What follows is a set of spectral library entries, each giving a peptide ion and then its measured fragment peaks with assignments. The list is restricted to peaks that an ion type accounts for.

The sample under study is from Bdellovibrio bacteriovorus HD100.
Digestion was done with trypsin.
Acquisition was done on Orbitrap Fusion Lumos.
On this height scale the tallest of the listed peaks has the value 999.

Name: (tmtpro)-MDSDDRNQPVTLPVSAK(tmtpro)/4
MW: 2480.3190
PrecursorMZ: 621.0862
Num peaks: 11
305.214 113 intact tag
451.320 999 y1
522.357 262 y2
609.388 610 y3
633.787 385 b8++
708.456 142 y4
731.849 201 b10++
773.366 459 b11-H2O++
782.371 530 b11++
805.508 108 y5
838.916 206 b12++
ID confidence: near certain, 99%

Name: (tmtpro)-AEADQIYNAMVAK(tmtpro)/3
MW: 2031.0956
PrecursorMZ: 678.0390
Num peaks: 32
136.075 192 immonium Y
203.085 11 internal AM
244.092 36 internal DQ
278.113 116 internal YN
305.214 58 intact tag
315.129 21 internal ADQ
317.127 28 internal NAM
349.150 126 internal YNA
376.251 90 b1
391.197 21 internal IYN
451.319 412 y1
505.293 132 b2
522.356 833 y2
548.332 14 a3
558.319 13 b3-H2O
576.330 159 b3
621.424 412 y3
691.357 288 b4
752.465 215 y4
791.418 73 a5
801.406 32 b5-H2O
819.415 999 b5
823.503 85 y5
904.499 46 a6
914.488 28 b6-H2O
915.469 46 b6-NH3
932.499 448 b6
937.544 65 y6
1095.565 75 b7
1100.606 20 y7
1209.609 20 b8
1280.642 26 b9
ID confidence: near certain, 99%

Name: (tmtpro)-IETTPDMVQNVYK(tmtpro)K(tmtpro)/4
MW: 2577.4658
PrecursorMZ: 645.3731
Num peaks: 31
213.087 454 internal PD
228.134 32 internal VQ
243.109 65 internal QN
305.214 124 intact tag
314.134 38 internal TPD
342.177 80 internal VQN
344.127 232 internal PDM
390.303 64 a1
418.298 279 b1
442.314 257 y2++
443.195 69 internal PDMV
451.320 328 y1
523.846 999 y3++
547.340 282 b2
573.380 351 y4++
596.373 50 internal YK(tmtpro)
630.403 604 y5++
648.388 344 b3
685.917 316 y6-NH3++
694.430 423 y6++
721.441 78 a4
731.425 218 b4-H2O
743.964 108 y7++
749.436 943 b4
809.487 55 y8++
915.522 42 y10++
961.515 788 b6
1046.683 35 y3
1064.557 35 a7
1092.555 295 b7
1191.626 116 b8
ID confidence: near certain, 99%

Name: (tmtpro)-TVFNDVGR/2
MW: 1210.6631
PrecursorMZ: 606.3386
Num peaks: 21
215.113 77 y2-NH3
232.139 29 y2
305.215 72 intact tag
314.181 46 y3-NH3
331.208 999 y3
377.143 41 internal FND
406.262 152 b1
429.207 36 y4-NH3
446.233 48 y4
476.210 48 internal VFND
487.320 30 b2-H2O
505.330 199 b2
543.251 37 y5-NH3
597.824 24 parent-NH3++
652.399 135 b3
707.344 71 y6
766.438 56 b4
806.409 83 y7
864.433 32 b5-NH3
881.468 416 b5
980.524 43 b6
ID confidence: near certain, 99%

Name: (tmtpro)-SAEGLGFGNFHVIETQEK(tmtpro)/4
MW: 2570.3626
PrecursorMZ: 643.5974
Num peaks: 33
120.081 304 immonium F
230.114 38 internal TQ
237.135 52 internal HV
281.679 63 y2-H2O++
305.215 90 intact tag
345.710 52 y3-H2O++
392.246 76 b1
399.177 48 internal NFH
451.320 625 y1
456.199 55 internal GNFH
463.282 143 b2
562.351 69 y2-H2O
580.362 449 y2
592.326 188 b3
649.347 999 b4
691.393 83 y3-NH3
708.422 61 y3
711.359 200 b11++
711.861 214 b11++ isotope
734.438 101 a5
760.894 110 b12++
762.428 175 b5
809.466 53 y4
817.435 70 b13++
819.451 268 b6
881.956 66 b14++
882.458 95 b14++ isotope
921.489 46 y5-NH3
923.976 54 b15-NH3++
938.512 67 y5
1051.599 106 y6
1137.588 40 b9
1284.655 79 b10
ID confidence: near certain, 99%